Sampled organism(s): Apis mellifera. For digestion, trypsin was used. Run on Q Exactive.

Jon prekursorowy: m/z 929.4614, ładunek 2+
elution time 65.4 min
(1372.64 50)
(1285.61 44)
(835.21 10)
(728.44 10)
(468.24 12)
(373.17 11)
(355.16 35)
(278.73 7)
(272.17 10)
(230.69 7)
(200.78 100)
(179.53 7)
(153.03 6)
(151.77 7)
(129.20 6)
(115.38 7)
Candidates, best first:
1. (ac)-ASATISPTEDDELTLPR, fairly high
Chemical formula: C78H128N20O32; Monoisotopic mass: 1856.9004 Da; Precursor mass error: +4.2 ppm; Share of listed intensity explained: 52%; Source protein: Protein Dr1 (LOC409197, A0A7M7R573); Position in protein: 2-18; Precursor neutral mass: 1856.908 Da
Assigned peaks: y12 at 1372.64 | y11 at 1285.61 | b4-18 at 355.16 | b5-18 at 468.24 | b4 at 373.17 | y2 at 272.17 | y6 at 728.44